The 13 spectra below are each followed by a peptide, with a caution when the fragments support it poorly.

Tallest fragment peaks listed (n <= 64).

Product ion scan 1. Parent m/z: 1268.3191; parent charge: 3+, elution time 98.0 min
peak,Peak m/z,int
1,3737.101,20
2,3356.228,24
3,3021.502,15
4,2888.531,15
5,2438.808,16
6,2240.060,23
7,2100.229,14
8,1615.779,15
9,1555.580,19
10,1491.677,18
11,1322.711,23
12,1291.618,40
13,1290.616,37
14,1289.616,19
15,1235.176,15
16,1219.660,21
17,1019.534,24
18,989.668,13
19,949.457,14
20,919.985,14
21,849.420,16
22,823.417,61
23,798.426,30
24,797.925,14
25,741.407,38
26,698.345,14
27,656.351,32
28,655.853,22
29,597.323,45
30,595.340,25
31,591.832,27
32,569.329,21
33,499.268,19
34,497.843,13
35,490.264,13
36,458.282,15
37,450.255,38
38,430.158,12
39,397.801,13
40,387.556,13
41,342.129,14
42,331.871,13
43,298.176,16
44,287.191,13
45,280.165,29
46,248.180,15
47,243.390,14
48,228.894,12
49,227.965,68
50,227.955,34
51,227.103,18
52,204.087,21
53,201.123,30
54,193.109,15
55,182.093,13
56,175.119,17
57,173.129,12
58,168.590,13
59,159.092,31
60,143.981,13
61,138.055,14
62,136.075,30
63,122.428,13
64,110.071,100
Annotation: 175.119 y1 +R | 949.457 y8 | 1289.616 y11 +PGW | 458.282 b2 +[TMT6plex]-LD | 595.340 b3 +H | 298.176 b3++ | 499.268 b7++ | 655.853 b10++ +IAE | 797.925 b13++ +LGN | 490.264 b7-H2O++ | 110.071 imm. H | 136.075 imm. Y | 159.092 imm. W | 656.351 b10++ iso1 | 798.426 b13++ iso1 | 1290.616 y11 iso1 | 1291.618 y11 iso2
Putative IDs:
1. [TMT6plex]-LDHFPGTIAELGNIEVEYAVLPGWQTSTEEVR via the M+3 peak [very likely]

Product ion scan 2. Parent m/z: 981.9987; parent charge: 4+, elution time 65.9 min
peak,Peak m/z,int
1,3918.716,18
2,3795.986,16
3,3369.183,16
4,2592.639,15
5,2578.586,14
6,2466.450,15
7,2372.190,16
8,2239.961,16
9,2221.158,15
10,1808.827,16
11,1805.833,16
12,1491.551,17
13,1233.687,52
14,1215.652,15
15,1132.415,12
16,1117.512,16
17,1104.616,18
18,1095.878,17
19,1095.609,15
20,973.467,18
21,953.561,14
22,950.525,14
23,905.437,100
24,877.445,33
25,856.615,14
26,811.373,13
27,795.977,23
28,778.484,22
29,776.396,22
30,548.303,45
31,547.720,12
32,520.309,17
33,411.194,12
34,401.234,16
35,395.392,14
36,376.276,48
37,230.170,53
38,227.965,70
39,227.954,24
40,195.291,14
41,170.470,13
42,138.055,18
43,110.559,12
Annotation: 376.276 y1 +K[TMT6plex] | 778.484 y5 | 1233.687 y10 | 795.977 y11++ +K[TMT6plex] | 953.561 y14++ +TLT | 401.234 b2 +[TMT6plex]-GN | 548.303 b3 +F | 776.396 b5 +PM | 905.437 b6 +E | 1117.512 b8 +PD | 520.309 a3 | 877.445 a6 | 230.170 intact tag
Putative IDs:
1. [TMT6plex]-GNFPMEPDTNQEQEDGTLTK[TMT6plex]PVSGDTSLTK[TMT6plex] via the M+1 peak [toss-up]
2. [TMT6plex]-GNFPMEPDTN[Deamidated]QEQEDGTLTK[TMT6plex]PVSGDTSLTK[TMT6plex] [long shot]
3. [TMT6plex]-GNFPMEPDTNQEQ[Deamidated]EDGTLTK[TMT6plex]PVSGDTSLTK[TMT6plex] [long shot]

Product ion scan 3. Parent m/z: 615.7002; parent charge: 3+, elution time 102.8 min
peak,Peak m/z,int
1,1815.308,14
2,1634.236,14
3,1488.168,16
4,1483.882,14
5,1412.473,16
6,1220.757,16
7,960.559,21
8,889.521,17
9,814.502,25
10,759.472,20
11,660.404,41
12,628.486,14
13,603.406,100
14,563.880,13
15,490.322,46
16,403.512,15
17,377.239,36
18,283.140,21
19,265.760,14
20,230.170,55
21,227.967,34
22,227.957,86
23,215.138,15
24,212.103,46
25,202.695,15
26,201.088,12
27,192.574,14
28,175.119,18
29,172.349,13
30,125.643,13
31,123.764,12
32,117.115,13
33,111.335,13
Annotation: 175.119 y1 +R | 660.404 y6 | 759.472 y7 +V | 377.239 b1 +[TMT6plex]-F | 490.322 b2 +L | 603.406 b3 +I | 814.502 b5 +PN | 283.140 int(PNA) | 230.170 intact tag
Putative IDs:
1. [TMT6plex]-FLIPNAAEVTALISR via the M+1 peak [near certain]

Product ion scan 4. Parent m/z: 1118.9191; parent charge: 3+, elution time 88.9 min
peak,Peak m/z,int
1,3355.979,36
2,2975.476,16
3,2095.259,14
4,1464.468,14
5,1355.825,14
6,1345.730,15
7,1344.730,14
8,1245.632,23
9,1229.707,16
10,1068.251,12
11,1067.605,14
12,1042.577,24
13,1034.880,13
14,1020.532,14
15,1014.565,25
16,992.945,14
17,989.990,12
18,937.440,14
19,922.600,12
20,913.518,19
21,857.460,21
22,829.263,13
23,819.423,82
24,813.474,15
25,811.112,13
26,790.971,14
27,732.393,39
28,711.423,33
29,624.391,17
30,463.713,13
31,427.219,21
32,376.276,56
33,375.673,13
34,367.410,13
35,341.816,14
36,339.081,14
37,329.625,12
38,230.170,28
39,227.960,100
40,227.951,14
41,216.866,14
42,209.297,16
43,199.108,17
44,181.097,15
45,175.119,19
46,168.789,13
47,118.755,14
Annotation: 376.276 y1 +K[TMT6plex] | 624.391 y3 +TF | 711.423 y4 +S | 913.518 y6 +TT | 1014.565 y7 +T | 732.393 b5 | 819.423 b6 +S | 1245.632 b10 | 427.219 int(PTVE) | 230.170 intact tag
Putative IDs:
1. [TMT6plex]-MGNSLSPTVEVTLEGDTYTLTTTSTFK[TMT6plex] via the M+3 peak [very likely]

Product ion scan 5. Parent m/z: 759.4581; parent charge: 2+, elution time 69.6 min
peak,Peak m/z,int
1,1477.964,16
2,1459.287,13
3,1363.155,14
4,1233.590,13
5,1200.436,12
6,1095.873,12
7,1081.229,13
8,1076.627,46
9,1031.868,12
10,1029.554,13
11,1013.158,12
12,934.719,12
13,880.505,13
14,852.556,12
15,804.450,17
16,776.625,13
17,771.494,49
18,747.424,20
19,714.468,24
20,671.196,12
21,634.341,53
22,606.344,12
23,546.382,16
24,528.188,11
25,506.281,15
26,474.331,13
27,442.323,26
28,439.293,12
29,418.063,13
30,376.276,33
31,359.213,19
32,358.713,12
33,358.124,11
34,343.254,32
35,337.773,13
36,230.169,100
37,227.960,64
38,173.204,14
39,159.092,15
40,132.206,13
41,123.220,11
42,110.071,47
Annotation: 376.276 y1 +K[TMT6plex] | 546.382 y3 +GI | 714.468 y5 +PA | 771.494 y6 +G | 359.213 b1 +[TMT6plex]-E | 506.281 b2 +F | 634.341 b3 +Q | 747.424 b4 +I | 804.450 b5 +G | 1029.554 b8 +PAG | 606.344 a3 | 230.169 intact tag
Putative IDs:
1. [TMT6plex]-EFQIGPAGIK[TMT6plex] [near certain]

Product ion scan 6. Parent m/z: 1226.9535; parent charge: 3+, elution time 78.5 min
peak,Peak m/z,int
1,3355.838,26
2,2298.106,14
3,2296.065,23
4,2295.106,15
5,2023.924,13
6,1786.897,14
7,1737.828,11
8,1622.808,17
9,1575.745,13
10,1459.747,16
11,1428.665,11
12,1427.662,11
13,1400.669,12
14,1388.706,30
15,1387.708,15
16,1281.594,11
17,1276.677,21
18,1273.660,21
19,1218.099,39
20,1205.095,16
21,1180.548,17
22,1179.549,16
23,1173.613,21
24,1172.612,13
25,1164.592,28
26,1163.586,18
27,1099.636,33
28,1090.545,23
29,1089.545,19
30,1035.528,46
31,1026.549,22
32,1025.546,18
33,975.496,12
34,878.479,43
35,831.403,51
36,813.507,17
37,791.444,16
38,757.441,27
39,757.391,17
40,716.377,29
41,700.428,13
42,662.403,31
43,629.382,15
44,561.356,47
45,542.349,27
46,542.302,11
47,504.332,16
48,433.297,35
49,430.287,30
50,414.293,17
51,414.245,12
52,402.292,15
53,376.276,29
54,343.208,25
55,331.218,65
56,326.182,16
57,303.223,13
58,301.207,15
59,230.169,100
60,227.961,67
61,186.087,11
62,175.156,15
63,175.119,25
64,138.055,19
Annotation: 175.119 y1 +R | 343.208 y3 +PA | 414.245 y4 +A | 542.302 y6 +GA | 757.391 y8 +SQ | 975.496 y10 +FA | 1089.545 y11 +N | 1273.660 y13 +AI | 1387.708 y14 +N | 301.207 b1 +[TMT6plex]-A | 414.293 b2 +I | 542.349 b3 +Q | 629.382 b4 +S | 757.441 b5 +Q | 1035.528 b7 +YD | 1163.586 b8 +Q | 1276.677 b9 +L | 326.182 y3-NH3 | 1459.747 b12-H2O | 230.169 intact tag | 1090.545 y11 iso1 | 1164.592 b8 iso1 | 1388.706 y14 iso1
Putative IDs:
1. [TMT6plex]-AIQSQYDQLGGSSQSINGGVANAINFASQGAAPAR via the M+1 peak [toss-up]
2. [TMT6plex]-AIQSQYDQLGGSSQSIN[Deamidated]GGVANAINFASQGAAPAR [long shot]
3. [TMT6plex]-AIQSQYDQLGGSSQSINGGVAN[Deamidated]AINFASQGAAPAR [long shot]

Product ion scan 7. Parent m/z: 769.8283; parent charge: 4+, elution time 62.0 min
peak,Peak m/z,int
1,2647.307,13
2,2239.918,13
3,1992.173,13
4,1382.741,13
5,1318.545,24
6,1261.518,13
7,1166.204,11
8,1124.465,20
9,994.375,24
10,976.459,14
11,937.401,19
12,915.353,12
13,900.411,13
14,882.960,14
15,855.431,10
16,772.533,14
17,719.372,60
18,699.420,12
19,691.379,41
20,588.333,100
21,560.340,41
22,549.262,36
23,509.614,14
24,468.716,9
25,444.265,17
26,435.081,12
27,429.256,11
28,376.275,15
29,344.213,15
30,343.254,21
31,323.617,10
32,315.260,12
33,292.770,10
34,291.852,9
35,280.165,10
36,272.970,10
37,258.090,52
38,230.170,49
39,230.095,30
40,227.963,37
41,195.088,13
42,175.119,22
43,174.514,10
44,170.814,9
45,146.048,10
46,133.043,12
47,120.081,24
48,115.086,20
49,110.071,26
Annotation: 175.119 y1 +R | 549.262 y5 | 937.401 y8 +IC[Carbamidomethyl]D | 344.213 b2 +[TMT6plex]-GG | 588.333 b4 +PF | 719.372 b5 +M | 976.459 b7 +PC[Carbamidomethyl] | 560.340 a4 | 691.379 a5 | 110.071 imm. H | 120.081 imm. F | 133.043 imm. C(cam) | 230.170 intact tag
Putative IDs:
1. [TMT6plex]-GGPFMPC[Carbamidomethyl]IPC[Carbamidomethyl]DC[Carbamidomethyl]HGHADIC[Carbamidomethyl]DSETGR via the M+1 peak [very likely]

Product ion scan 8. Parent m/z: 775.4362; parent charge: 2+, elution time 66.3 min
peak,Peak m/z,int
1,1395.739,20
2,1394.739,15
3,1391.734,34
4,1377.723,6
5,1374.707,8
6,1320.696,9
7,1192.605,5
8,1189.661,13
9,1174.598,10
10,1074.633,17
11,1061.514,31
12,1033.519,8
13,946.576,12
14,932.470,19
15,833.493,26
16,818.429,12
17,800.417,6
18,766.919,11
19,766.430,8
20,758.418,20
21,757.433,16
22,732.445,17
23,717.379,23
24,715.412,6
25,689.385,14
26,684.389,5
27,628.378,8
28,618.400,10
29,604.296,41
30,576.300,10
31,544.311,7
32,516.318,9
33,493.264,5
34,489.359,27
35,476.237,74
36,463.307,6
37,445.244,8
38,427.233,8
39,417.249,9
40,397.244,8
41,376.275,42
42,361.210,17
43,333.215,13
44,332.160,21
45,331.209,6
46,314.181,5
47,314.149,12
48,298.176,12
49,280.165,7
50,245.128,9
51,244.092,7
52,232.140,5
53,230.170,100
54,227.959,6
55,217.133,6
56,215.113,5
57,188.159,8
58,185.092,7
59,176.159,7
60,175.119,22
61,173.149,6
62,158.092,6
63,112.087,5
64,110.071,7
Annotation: 376.275 y1 +K[TMT6plex] | 489.359 y2 +L | 618.400 y3 +Q[Deamidated] | 732.445 y4 +N | 833.493 y5 +T | 417.249 y5++ | 946.576 y6 +L | 1074.633 y7 +Q | 1189.661 y8 +D | 361.210 b1 +[TMT6plex]-M | 476.237 b2 +D | 604.296 b3 +Q | 717.379 b4 +L | 818.429 b5 +T | 932.470 b6 +N | 1061.514 b7 +Q[Deamidated] | 1174.598 b8 +L | 715.412 y4-NH3 | 800.417 b5-H2O | 333.215 a1 | 576.300 a3 | 689.385 a4 | 1033.519 a7 | 766.430 prec-H2O++ | 766.919 prec-NH3++ | 244.092 int(DQ) | 230.170 intact tag
Putative IDs:
1. [TMT6plex]-MDQLTNQ[Deamidated]LK[TMT6plex] [near certain]

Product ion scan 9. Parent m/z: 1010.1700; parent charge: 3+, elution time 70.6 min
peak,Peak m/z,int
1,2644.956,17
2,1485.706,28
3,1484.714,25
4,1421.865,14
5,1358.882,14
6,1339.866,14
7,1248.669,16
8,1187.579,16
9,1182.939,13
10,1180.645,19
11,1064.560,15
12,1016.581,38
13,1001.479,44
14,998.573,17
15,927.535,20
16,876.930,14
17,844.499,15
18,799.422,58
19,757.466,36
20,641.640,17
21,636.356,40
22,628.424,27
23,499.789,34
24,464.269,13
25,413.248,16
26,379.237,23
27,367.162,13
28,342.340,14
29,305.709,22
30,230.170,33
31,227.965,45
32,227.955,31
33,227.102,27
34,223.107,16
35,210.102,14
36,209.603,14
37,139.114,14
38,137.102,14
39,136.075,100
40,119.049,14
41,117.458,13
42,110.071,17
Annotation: 636.356 y6 | 799.422 y7 +Y | 1001.479 y9 +SD | 1187.579 y11 +SV | 1484.714 y14 +PEA | 628.424 b4 | 757.466 b5 +E | 844.499 b6 +S | 1016.581 b8 +TA | 927.535 b7-H2O | 998.573 b8-H2O | 1248.669 b10-H2O | 227.102 int(PE) | 110.071 imm. H | 136.075 imm. Y | 230.170 intact tag | 1485.706 y14 iso1
Putative IDs:
1. [TMT6plex]-LLTAESTAYSYNPEASVSDYPHAVGR via the M+1 peak [very likely]

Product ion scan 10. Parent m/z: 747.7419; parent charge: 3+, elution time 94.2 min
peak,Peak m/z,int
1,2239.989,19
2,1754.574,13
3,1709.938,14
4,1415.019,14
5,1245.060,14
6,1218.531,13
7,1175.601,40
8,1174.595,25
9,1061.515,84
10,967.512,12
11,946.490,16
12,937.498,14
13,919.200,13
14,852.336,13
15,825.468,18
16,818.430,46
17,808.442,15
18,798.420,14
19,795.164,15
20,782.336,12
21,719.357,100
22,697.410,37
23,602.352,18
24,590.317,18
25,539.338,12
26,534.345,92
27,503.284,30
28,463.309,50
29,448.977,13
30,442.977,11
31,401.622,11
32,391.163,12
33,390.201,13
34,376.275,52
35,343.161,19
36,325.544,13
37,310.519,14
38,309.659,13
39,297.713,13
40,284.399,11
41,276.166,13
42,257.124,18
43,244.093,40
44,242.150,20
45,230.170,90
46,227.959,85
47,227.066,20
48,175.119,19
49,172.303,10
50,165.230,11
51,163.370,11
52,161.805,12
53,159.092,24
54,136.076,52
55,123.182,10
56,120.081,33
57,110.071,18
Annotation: 376.275 y1 +K[TMT6plex] | 463.309 y2 +S | 534.345 y3 +A | 697.410 y4 +Y | 825.468 y5 +Q | 390.201 b1 +[TMT6plex]-C[Carbamidomethyl] | 503.284 b2 +L | 590.317 b3 +S | 719.357 b4 +E | 818.430 b5 +V | 946.490 b6 +Q | 1061.515 b7 +D | 1174.595 b8 +L | 808.442 y5-NH3 | 242.150 int(IQ) | 244.093 int(QD) | 257.124 int(QQ) | 343.161 int(VQD) | 136.076 imm. Y | 230.170 intact tag | 1175.601 b8 iso1
Putative IDs:
1. [TMT6plex]-C[Carbamidomethyl]LSEVQDLIQQYASK[TMT6plex] via the M+1 peak [near certain]

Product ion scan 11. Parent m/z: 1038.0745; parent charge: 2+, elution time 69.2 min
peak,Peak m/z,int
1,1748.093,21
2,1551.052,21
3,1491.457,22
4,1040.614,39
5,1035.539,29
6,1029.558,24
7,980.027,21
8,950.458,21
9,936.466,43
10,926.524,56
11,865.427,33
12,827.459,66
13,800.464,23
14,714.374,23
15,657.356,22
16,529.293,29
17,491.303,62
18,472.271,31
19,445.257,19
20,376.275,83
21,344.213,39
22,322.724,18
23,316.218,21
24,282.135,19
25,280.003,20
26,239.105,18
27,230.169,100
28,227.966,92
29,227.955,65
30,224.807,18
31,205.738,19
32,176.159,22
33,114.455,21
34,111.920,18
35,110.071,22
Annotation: 376.275 y1 +K[TMT6plex] | 491.303 y2 +D | 865.427 y5 +MQD | 936.466 y6 +A | 1035.539 y7 +V | 344.213 b1 +[TMT6plex]-N | 472.271 b2 +Q | 529.293 b3 +G | 657.356 b4 +Q | 714.374 b5 +G | 827.459 b6 +L | 926.524 b7 +V | 316.218 a1 | 230.169 intact tag
Putative IDs:
1. [TMT6plex]-NQGQGLVIVAMQDDK[TMT6plex] via the M+1 peak [near certain]

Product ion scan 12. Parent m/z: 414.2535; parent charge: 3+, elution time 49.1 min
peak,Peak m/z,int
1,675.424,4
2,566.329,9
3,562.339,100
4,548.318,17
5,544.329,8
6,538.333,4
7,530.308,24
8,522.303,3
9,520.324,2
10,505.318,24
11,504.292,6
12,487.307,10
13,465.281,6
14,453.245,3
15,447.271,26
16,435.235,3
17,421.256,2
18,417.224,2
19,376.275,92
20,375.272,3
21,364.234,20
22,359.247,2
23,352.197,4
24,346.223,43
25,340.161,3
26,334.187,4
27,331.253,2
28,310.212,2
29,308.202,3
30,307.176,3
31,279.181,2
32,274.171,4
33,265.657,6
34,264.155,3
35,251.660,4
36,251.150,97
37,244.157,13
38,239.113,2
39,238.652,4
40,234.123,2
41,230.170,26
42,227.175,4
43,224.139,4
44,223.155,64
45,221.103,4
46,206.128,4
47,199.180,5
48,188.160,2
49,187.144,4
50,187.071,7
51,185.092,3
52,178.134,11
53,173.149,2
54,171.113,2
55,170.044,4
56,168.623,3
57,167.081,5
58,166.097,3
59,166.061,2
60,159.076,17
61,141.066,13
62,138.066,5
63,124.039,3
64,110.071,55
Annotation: 376.275 y1 +K[TMT6plex] | 505.318 y2 +E | 562.339 y3 +G | 675.424 y4 +L | 251.150 b2 +HL | 364.234 b3 +L | 465.281 b4 +T | 566.329 b5 +T | 359.247 y1-NH3 | 487.307 y2-H2O | 244.157 y2-H2O++ | 544.329 y3-H2O | 346.223 b3-H2O | 447.271 b4-H2O | 224.139 b4-H2O++ | 548.318 b5-H2O | 223.155 a2 | 538.333 a5 | 159.076 int(GE-CO) | 171.113 int(LG) | 187.071 int(GE) | 199.180 int(LL-CO) | 227.175 int(LL) | 110.071 imm. H | 230.170 intact tag
Putative IDs:
1. HLLTTLGEK[TMT6plex] [near certain]

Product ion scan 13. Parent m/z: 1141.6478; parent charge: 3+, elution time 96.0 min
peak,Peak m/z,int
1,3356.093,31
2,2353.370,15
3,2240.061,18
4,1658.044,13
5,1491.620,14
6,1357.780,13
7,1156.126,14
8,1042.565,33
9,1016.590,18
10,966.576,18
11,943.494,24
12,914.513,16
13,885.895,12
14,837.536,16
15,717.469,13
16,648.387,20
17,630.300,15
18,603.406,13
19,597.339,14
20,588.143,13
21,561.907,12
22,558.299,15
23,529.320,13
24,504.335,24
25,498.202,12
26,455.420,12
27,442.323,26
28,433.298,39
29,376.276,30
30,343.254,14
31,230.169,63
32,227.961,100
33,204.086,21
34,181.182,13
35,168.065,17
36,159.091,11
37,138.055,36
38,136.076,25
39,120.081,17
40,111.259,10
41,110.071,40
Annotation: 376.276 y1 +K[TMT6plex] | 433.298 y2 +G | 504.335 y3 +A | 603.406 y4 +V | 1016.590 y8 | 1357.780 y11 +IEV | 343.254 b1 +[TMT6plex]-L | 442.323 b2 +V | 837.536 b7 | 966.576 b8 +E | 230.169 intact tag
Putative IDs:
1. [TMT6plex]-LVPGGLAESTGLLAVNDEVIEVNGIEVAGK[TMT6plex] via the M+1 peak [very likely]

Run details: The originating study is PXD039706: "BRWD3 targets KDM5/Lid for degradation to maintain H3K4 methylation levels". Sampled organism(s): Drosophila melanogaster. Proteolysis was carried out with trypsin. Fragment spectra were generated by HCD and measured on Orbitrap Fusion.